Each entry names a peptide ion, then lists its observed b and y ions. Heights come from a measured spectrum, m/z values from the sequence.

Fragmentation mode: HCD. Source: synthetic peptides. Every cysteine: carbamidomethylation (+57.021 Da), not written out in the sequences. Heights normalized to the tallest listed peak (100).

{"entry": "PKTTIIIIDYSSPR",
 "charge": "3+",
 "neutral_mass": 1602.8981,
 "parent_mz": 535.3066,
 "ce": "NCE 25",
 "Mz": [995.614, 950.494, 880.587, 837.410, 767.503, 724.326, 654.419, 609.299, 541.334, 532.293, 498.310, 475.751, 446.236, 440.797, 419.209, 384.255, 362.667, 359.204, 327.713, 305.153, 272.172, 226.155, 175.119],
 "I": [7, 10, 5, 45, 64, 100, 67, 52, 13, 2, 19, 3, 39, 3, 12, 13, 1, 14, 6, 5, 3, 5, 3],
 "ann": ["b9", "y8", "b8", "y7", "b7", "y6", "b6", "y5", "b5", "y9^2", "b9^2", "y8^2", "y4", "b8^2", "y7^2", "b7^2", "y6^2", "y3", "b6^2", "y5^2", "y2", "b2", "y1"]}

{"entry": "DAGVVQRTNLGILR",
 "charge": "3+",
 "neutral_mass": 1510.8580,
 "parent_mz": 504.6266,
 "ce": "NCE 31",
 "Mz": [786.483, 698.923, 685.436, 663.404, 634.893, 585.359, 571.393, 535.825, 471.796, 458.309, 343.161, 288.203, 244.093, 187.071, 175.119],
 "I": [3, 1, 2, 82, 13, 100, 2, 23, 4, 7, 6, 1, 22, 15, 5],
 "ann": ["y7", "y13^2", "y6", "y12^2", "y11^2", "y10^2", "y5", "y9^2", "y8^2", "y4", "b4", "y2", "b3", "b2", "y1"]}

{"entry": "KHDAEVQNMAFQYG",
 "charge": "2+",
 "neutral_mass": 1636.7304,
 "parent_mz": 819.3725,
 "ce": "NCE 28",
 "Mz": [1399.642, 1271.584, 1124.515, 1053.478, 958.409, 922.438, 808.395, 781.856, 700.325, 680.336, 636.296, 585.267, 581.268, 562.761, 527.243, 514.230, 461.723, 452.225, 381.188, 367.161, 266.161, 239.103],
 "I": [13, 41, 75, 30, 4, 26, 24, 41, 91, 32, 64, 4, 20, 100, 39, 8, 29, 5, 7, 22, 11, 39],
 "ann": ["b12", "b11", "b10", "b9", "y8", "b8", "b7", "b13^2", "b12^2", "b6", "b11^2", "y5", "b5", "b10^2", "b9^2", "y4", "b8^2", "b4", "b3", "y3", "b2", "y2"]}

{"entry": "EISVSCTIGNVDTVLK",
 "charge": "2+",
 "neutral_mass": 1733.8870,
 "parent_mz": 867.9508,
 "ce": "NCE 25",
 "Mz": [1588.789, 1492.768, 1475.705, 1405.736, 1306.667, 1219.635, 1160.562, 1059.604, 958.557, 947.450, 890.429, 845.473, 803.429, 788.451, 777.345, 746.887, 703.371, 676.297, 674.408, 653.837, 610.321, 575.340, 516.266, 460.313, 429.234, 359.265, 330.166, 260.197, 243.134, 147.113],
 "I": [1, 18, 2, 11, 100, 36, 4, 39, 34, 2, 3, 97, 2, 17, 5, 20, 5, 2, 9, 12, 6, 16, 8, 9, 6, 6, 17, 16, 16, 9],
 "ann": ["b15", "y14", "b14", "y13", "y12", "y11", "b11", "y10", "y9", "b9", "b8", "y8", "y15^2", "y7", "b7", "y14^2", "y13^2", "b6", "y6", "y12^2", "y11^2", "y5", "b5", "y4", "b4", "y3", "b3", "y2", "b2", "y1"]}

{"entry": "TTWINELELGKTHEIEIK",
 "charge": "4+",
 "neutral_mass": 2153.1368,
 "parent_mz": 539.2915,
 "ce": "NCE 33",
 "Mz": [1167.673, 1054.589, 883.488, 869.473, 826.946, 769.925, 768.425, 745.352, 705.404, 648.862, 631.366, 584.340, 527.798, 502.324, 502.266, 499.287, 435.240, 389.239, 389.182, 260.197, 203.103, 147.113],
 "I": [9, 29, 40, 42, 91, 27, 36, 21, 70, 66, 27, 73, 62, 11, 11, 19, 10, 30, 11, 84, 63, 100],
 "ann": ["y10", "y9", "y15^2", "y7", "y14^2", "y13^2", "y6", "b6", "y12^2", "y11^2", "y5", "y10^2", "y9^2", "y4", "b4", "y8^2", "y7^2", "y3", "b3", "y2", "b2", "y1"]}

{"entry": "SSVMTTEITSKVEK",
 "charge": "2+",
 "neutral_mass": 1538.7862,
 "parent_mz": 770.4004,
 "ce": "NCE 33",
 "Mz": [1393.688, 1365.729, 1266.661, 1264.645, 1135.620, 1034.573, 933.525, 849.402, 804.483, 736.318, 726.884, 691.398, 683.368, 633.834, 607.276, 590.351, 568.314, 517.790, 506.228, 503.319, 467.266, 405.180, 375.224, 276.155, 274.140, 175.071, 147.113],
 "I": [5, 5, 55, 7, 100, 74, 41, 3, 45, 3, 5, 52, 16, 36, 1, 26, 18, 8, 8, 12, 3, 14, 15, 16, 77, 23, 18],
 "ann": ["b13", "y12", "y11", "b12", "y10", "y9", "y8", "b8", "y7", "b7", "y13^2", "y6", "y12^2", "y11^2", "b6", "y5", "y10^2", "y9^2", "b5", "y4", "y8^2", "b4", "y3", "y2", "b3", "b2", "y1"]}

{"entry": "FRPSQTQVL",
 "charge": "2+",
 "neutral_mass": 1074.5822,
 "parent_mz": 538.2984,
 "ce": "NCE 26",
 "Mz": [944.495, 845.426, 772.420, 717.368, 616.320, 588.335, 488.262, 472.751, 460.277, 423.217, 359.229, 359.188, 308.664, 304.177, 231.170, 132.102],
 "I": [21, 100, 13, 17, 25, 2, 3, 94, 2, 89, 2, 19, 3, 35, 45, 20],
 "ann": ["b8", "b7", "y7", "b6", "b5", "y5", "b4", "b8^2", "y4", "b7^2", "y3", "b6^2", "b5^2", "b2", "y2", "y1"]}

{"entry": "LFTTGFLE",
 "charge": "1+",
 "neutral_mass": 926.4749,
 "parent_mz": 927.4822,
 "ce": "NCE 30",
 "Mz": [780.429, 667.345, 566.282, 520.277, 465.234, 408.213, 362.207, 261.160, 148.060],
 "I": [15, 58, 38, 85, 17, 23, 40, 100, 10],
 "ann": ["b7", "b6", "y5", "b5", "y4", "y3", "b3", "b2", "y1"]}

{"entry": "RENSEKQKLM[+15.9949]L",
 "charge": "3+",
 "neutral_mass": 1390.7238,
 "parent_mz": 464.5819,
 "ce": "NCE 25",
 "Mz": [776.470, 744.363, 648.375, 630.822, 616.269, 557.304, 520.316, 500.762, 487.226, 436.715, 392.221, 388.739, 324.691, 286.151, 279.137, 132.102],
 "I": [25, 25, 58, 33, 100, 58, 25, 33, 50, 17, 8, 33, 8, 8, 25, 17],
 "ann": ["y6", "b6", "y5", "b10^2", "b5", "b9^2", "y4", "b8^2", "b4", "b7^2", "y3", "y6^2", "y5^2", "b2", "y2", "y1"]}

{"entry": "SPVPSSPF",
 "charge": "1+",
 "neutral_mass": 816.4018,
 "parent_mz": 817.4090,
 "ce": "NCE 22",
 "Mz": [652.330, 633.324, 555.277, 534.256, 468.245, 381.213, 350.171, 284.160, 263.139, 185.092],
 "I": [1, 6, 36, 100, 4, 2, 5, 4, 8, 1],
 "ann": ["b7", "y6", "b6", "y5", "b5", "b4", "y3", "b3", "y2", "b2"]}

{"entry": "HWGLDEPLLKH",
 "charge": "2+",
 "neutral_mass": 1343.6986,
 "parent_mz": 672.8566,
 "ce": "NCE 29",
 "Mz": [1207.647, 1189.636, 1061.542, 1021.568, 964.546, 948.457, 851.462, 835.373, 736.435, 609.278, 607.393, 604.327, 511.287, 494.251, 418.190, 397.256, 381.167, 324.146, 284.172, 156.077],
 "I": [14, 21, 24, 32, 3, 14, 4, 1, 6, 12, 12, 15, 1, 5, 2, 6, 3, 54, 16, 100],
 "ann": ["y10", "b10", "b9", "y9", "y8", "b8", "y7", "b7", "y6", "b5", "y5", "y10^2", "y9^2", "b4", "b7^2", "y3", "b3", "b2", "y2", "y1"]}

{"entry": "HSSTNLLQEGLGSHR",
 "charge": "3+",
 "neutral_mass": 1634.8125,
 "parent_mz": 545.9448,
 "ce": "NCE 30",
 "Mz": [1067.512, 996.522, 883.438, 881.448, 755.379, 753.389, 640.305, 626.337, 569.315, 534.259, 527.221, 505.749, 498.765, 456.231, 442.223, 441.227, 399.210, 378.193, 377.198, 320.656, 313.672, 312.178, 225.098, 175.119],
 "I": [7, 7, 52, 11, 56, 38, 100, 60, 11, 2, 55, 6, 2, 41, 6, 2, 6, 2, 11, 11, 2, 2, 10, 22],
 "ann": ["b10", "y9", "y8", "b8", "y7", "b7", "b6", "y6", "y5", "b10^2", "b5", "b9^2", "y9^2", "y4", "y8^2", "b8^2", "y3", "y7^2", "b7^2", "b6^2", "y6^2", "y2", "b2", "y1"]}

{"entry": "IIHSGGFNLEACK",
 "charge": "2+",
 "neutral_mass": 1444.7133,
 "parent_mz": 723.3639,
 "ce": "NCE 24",
 "Mz": [1219.552, 1082.494, 995.461, 938.440, 666.822, 610.280, 451.266, 378.181, 364.234, 307.143],
 "I": [10, 30, 13, 3, 10, 100, 7, 3, 23, 3],
 "ann": ["y11", "y10", "y9", "y8", "y12^2", "y11^2", "b4", "y3", "b3", "y2"]}

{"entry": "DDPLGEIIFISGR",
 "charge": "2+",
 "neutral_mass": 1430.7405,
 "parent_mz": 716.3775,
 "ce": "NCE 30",
 "Mz": [1201.694, 1104.641, 991.557, 934.536, 853.430, 805.493, 740.346, 692.409, 627.262, 601.351, 579.325, 498.219, 441.198, 432.257, 328.114, 319.172, 232.140, 231.061],
 "I": [4, 18, 100, 18, 4, 41, 10, 53, 22, 57, 34, 8, 8, 15, 36, 22, 5, 5],
 "ann": ["y11", "y10", "y9", "y8", "b8", "y7", "b7", "y6", "b6", "y11^2", "y5", "b5", "b4", "y4", "b3", "y3", "y2", "b2"]}